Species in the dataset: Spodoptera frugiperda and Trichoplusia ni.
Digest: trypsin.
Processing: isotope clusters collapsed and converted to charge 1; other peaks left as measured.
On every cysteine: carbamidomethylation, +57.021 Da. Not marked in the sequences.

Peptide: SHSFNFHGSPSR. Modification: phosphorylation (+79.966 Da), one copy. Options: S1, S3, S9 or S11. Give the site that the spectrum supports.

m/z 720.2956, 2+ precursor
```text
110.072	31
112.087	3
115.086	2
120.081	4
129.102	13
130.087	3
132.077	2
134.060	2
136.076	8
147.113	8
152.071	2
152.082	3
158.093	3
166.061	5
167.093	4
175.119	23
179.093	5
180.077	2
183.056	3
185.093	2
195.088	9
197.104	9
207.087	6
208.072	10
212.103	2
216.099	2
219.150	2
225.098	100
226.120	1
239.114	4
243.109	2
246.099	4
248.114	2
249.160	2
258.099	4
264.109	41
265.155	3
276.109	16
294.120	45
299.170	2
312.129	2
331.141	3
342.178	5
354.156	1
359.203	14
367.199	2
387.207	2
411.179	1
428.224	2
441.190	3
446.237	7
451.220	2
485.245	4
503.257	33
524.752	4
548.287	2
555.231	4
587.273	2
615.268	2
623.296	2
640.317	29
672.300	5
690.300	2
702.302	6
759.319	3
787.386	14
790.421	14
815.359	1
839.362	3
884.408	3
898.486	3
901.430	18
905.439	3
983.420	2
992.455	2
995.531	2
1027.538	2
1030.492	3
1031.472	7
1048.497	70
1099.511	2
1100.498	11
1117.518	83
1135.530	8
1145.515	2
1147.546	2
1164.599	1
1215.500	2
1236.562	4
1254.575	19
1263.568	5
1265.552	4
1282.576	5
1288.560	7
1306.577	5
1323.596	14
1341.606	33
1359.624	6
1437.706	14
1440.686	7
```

Modification at S3 explains b2 at 225.098 and y10 at 1215.500; modification at S1 does not. The ion evidence from y5 at 503.257, y6 at 640.317 and y9 at 1048.497 matches a modified S3 and not a modification on S9. There is a fit between y5 at 503.257, y6 at 640.317 and y9 at 1048.497 and S3, and none between y5 at 503.257, y6 at 640.317 and y9 at 1048.497 and S11. Assigned site S3: SHS[Phospho]FNFHGSPSR.

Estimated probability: 99%
Identified fragments: y1 (175.119) | y3 (359.203) | y4 (446.237) | y5 (503.257) | y6 (640.317) | y7 (787.386) | y8 (901.430) | y8²⁺ (451.220) | y9 (1048.497) | y9²⁺ (524.752) | y10 (1215.500) | b2 (225.098) | y1-NH3 (158.093) | y3-NH3 (342.178) | y4-H2O (428.224) | y5-H2O (485.245) | y6-NH3 (623.296) | y8-NH3 (884.408) | y9-H2O (1030.492) | y9-NH3 (1031.472) | y10-H3PO4 (1117.518) | y11-H3PO4 (1254.575) | b2-H2O (207.087) | b3-H3PO4 (294.120) | b4-H3PO4 (441.190) | b5-H3PO4 (555.231) | b6-H3PO4 (702.302) | b7-H3PO4 (839.362) | b9-H3PO4 (983.420) | a2 (197.104) | internal-HG-CO (167.093) | internal-SP (185.093) | internal-HG (195.088) | imm H (110.072) | imm R-NH3 (112.087) | imm F (120.081)